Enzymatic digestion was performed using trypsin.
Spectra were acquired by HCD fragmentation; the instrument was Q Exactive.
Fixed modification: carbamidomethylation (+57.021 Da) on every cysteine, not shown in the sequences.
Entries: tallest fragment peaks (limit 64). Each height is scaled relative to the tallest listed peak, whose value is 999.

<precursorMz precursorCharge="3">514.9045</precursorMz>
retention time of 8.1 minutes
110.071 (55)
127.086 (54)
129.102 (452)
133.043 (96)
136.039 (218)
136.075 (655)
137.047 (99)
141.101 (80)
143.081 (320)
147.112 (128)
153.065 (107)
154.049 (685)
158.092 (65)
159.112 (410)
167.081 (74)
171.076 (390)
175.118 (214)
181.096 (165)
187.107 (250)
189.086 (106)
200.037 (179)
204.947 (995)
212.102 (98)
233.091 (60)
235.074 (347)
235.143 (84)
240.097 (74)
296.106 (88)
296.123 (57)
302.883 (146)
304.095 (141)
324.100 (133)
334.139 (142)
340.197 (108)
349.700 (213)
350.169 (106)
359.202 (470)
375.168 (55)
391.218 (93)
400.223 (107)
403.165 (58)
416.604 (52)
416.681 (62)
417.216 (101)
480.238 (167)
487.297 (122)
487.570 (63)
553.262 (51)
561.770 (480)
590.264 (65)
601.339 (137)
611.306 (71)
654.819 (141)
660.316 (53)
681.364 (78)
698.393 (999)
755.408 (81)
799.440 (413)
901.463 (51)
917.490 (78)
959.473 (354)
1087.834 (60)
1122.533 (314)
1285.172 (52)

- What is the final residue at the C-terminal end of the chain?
  R = arginine.

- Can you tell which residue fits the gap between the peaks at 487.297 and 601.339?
  The distance between the peaks is 114.042, which fits the residue mass of asparagine (N), 114.043.

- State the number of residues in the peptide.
  A total of 13 residues.

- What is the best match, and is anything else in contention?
  SM[Oxidation]SVYCTPNKPSR [very strong]

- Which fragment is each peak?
  175.12 (y1) | 359.20 (y3) | 487.30 (y4) | 601.34 (y5) | 698.39 (y6) | 349.70 (y6 2+) | 799.44 (y7) | 400.22 (y7 2+) | 959.47 (y8) | 480.24 (y8 2+) | 1122.53 (y9) | 561.77 (y9 2+) | 611.31 (y10 2+) | 654.82 (y11 2+) | 235.07 (b2) | 158.09 (y1-NH3) | 681.36 (y6-NH3) | 391.22 (y7-H2O 2+) | 553.26 (y9-NH3 2+) | 171.08 (b2-CH4SO) | 304.10 (b3-H2O) | 403.17 (b4-H2O) | 159.11 (internal-SV-CO) | 187.11 (internal-SV) | 212.10 (internal-PN) | 296.11 (internal-YC-CO) | 324.10 (internal-YC) | 340.20 (internal-PNK) | 350.17 (internal-SVY) | 133.04 (Imm-C(cam)) | 136.08 (Imm-Y)

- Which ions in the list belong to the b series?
  b2.